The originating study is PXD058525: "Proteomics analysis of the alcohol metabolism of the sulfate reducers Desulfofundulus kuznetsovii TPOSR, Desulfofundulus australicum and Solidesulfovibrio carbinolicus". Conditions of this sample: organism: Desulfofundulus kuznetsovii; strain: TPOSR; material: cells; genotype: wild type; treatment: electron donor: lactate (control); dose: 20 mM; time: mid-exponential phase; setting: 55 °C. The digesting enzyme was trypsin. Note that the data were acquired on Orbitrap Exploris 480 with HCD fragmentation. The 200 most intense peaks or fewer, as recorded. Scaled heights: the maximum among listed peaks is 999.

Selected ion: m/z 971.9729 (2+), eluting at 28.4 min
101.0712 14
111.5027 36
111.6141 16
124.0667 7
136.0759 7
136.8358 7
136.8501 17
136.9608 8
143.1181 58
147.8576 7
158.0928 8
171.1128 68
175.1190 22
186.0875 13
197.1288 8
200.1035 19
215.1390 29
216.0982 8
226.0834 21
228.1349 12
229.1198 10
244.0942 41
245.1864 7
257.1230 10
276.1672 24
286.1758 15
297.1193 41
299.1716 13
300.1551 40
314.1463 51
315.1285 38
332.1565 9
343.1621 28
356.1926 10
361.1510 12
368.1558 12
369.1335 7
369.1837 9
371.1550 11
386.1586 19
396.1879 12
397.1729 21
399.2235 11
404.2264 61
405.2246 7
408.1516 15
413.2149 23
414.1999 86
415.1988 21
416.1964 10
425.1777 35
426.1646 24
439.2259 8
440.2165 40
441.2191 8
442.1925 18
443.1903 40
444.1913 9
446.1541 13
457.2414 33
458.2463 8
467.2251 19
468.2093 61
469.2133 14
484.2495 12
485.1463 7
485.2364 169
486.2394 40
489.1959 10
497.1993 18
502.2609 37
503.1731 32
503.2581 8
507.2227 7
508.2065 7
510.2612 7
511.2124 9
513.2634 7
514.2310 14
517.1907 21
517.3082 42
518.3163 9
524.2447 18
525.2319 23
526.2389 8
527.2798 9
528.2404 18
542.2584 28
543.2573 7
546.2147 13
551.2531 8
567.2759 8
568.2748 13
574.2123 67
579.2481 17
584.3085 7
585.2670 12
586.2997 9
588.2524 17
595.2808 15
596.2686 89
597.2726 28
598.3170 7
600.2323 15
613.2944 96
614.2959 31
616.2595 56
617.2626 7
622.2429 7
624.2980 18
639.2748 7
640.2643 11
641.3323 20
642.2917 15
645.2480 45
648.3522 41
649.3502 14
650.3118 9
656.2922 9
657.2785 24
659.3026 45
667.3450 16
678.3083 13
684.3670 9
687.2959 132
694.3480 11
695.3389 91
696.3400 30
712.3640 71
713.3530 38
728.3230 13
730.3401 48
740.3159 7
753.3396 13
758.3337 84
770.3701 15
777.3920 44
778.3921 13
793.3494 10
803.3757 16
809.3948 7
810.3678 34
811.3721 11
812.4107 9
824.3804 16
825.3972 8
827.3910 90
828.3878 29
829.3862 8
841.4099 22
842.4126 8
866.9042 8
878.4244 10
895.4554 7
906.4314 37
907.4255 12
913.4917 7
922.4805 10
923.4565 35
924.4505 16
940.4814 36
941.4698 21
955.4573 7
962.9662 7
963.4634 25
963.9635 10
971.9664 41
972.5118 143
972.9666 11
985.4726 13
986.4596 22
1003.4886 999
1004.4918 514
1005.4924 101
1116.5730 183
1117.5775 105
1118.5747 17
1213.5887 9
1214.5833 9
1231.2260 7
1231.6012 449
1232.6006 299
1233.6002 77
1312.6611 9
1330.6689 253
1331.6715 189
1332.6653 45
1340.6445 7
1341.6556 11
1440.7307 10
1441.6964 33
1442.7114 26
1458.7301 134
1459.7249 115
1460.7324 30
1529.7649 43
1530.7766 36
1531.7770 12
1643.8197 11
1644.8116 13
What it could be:
  AVENAQVDIPEEMIQTR | strong
Modified residues: none; Theoretical neutral mass: 1941.9466 Da; Error: -7.9 ppm; Matched intensity: 74%; Bond coverage: 15 of 16; Protein: Trigger factor (tig, A0A1M6IYP4); Protein positions: 295-311; Precursor neutral mass: 1941.931 Da
Ions assigned: 175.1190 y1, 276.1672 y2, 404.2264 y3, 517.3082 y4, 648.3522 y5, 777.3920 y6, 906.4314 y7, 1003.4886 y8, 1116.5730 y9, 1231.6012 y10, 1330.6689 y11, 1458.7301 y12, 1529.7649 y13, 1643.8197 y14, 171.1128 b2, 300.1551 b3, 414.1999 b4, 485.2364 b5, 613.2944 b6, 712.3640 b7, 827.3910 b8, 940.4814 b9, 158.0928 y1-17, 985.4726 y8-18, 986.4596 y8-17, 1213.5887 y10-18, 1312.6611 y11-18, 1441.6964 y12-17, 396.1879 b4-18, 397.1729 b4-17, 467.2251 b5-18, 468.2093 b5-17, 595.2808 b6-18, 596.2686 b6-17, 694.3480 b7-18, 695.3389 b7-17, 810.3678 b8-17, 923.4565 b9-17, 143.1181 a2, 457.2414 a5, 684.3670 a7, 963.4634 p-17^2, 186.0875 NA internal, 200.1035 AQ internal, 216.0982 EN-28 internal, 226.0834 EN-18 internal, 228.1349 QV internal, 229.1198 VE internal, 244.0942 EN internal, 297.1193 ENA-18 internal, 299.1716 AQV internal, 314.1463 NAQ internal, 315.1285 ENA internal, 343.1621 VEN internal, 413.2149 NAQV internal, 443.1903 ENAQ internal, 101.0712 imm(Q), 444.1913 ENAQ internal 13C, 458.2463 a5 13C, 469.2133 b5-17 13C, 486.2394 b5 13C, 518.3163 y4 13C, 597.2726 b6-17 13C, 614.2959 b6 13C, 649.3502 y5 13C, 696.3400 b7-17 13C, 778.3921 y6 13C, 811.3721 b8-17 13C, 828.3878 b8 13C, 829.3862 b8 13C2, 963.9635 p-17^2 13C, 1004.4918 y8 13C, 1005.4924 y8 13C2, 1117.5775 y9 13C, 1118.5747 y9 13C2, 1214.5833 y10-18 13C, 1232.6006 y10 13C, 1233.6002 y10 13C2, 1331.6715 y11 13C, 1332.6653 y11 13C2, 1442.7114 y12-17 13C, 1459.7249 y12 13C, 1460.7324 y12 13C2, 1530.7766 y13 13C, 1531.7770 y13 13C2, 1644.8116 y14 13C